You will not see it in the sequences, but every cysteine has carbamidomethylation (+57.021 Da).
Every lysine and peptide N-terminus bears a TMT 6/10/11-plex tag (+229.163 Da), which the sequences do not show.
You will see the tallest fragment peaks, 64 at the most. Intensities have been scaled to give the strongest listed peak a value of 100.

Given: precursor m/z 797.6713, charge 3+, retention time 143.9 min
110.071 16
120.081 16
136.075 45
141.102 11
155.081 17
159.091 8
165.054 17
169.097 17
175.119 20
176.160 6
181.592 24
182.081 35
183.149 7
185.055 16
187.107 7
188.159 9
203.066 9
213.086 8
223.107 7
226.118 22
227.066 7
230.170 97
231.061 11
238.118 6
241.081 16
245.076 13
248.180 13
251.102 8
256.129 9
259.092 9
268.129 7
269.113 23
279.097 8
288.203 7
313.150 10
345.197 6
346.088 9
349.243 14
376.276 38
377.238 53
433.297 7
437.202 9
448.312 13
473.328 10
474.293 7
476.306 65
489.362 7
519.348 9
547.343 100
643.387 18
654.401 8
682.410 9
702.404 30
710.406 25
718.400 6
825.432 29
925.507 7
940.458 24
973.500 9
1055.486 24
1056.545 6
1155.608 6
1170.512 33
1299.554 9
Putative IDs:
* FVAYDDDDEEEDGPAGPASY, 0.99
PTMs: only the fixed ones
Elemental formula: C101[13C]4H144N21[15N]O42
Calculated monoisotopic mass: 2389.9913 Da
Explained intensity: 71%
Cleavages seen: 12 of 19
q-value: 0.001
Termini: one end was not made by the enzyme
Marked peaks:
110.071 16 ?
120.081 16 Imm-F
136.075 45 Imm-Y
141.102 11 int(PA-CO)
155.081 17 int(GP)
159.091 8 ?
165.054 17 ?
169.097 17 int(PA)
175.119 20 ?
176.160 6 ?
181.592 24 ?
182.081 35 y1+
183.149 7 ?
185.055 16 ?
187.107 7 ?
188.159 9 ?
203.066 9 int(DD-CO)
213.086 8 ?
223.107 7 ?
226.118 22 int(GPA)
227.066 7 int(DE-H2O)
230.170 97 whole tag
231.061 11 int(DD)
238.118 6 int(PAS-H2O)
241.081 16 int(EE-H2O)
245.076 13 int(DE)
248.180 13 ?
251.102 8 y2-H2O+
256.129 9 int(PAS)
259.092 9 int(EE)
268.129 7 ?
269.113 23 y2+
279.097 8 int(YD)
288.203 7 ?
313.150 10 int(GPAS)
345.197 6 ?
346.088 9 int(DDD)
349.243 14 a1+
376.276 38 ?
377.238 53 b1+
433.297 7 ?
437.202 9 y4+
448.312 13 a2+
473.328 10 ?
474.293 7 ?
476.306 65 b2+
489.362 7 ?
519.348 9 a3+
547.343 100 b3+
643.387 18 ?
654.401 8 ?
682.410 9 a4+
702.404 30 ?
710.406 25 b4+
718.400 6 ?
825.432 29 b5+
925.507 7 ?
940.458 24 b6+
973.500 9 ?
1055.486 24 b7+
1056.545 6 ?
1155.608 6 ?
1170.512 33 b8+
1299.554 9 b9+

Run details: In terms of species, the sample is from Sus scrofa domesticus. The sample: material: lung tissue; tmt mix: control and hydrogen sulfide inhalation lung samples; fraction: fraction 4. For digestion, trypsin was used. MS/MS on Orbitrap Fusion Lumos, fragmentation by HCD.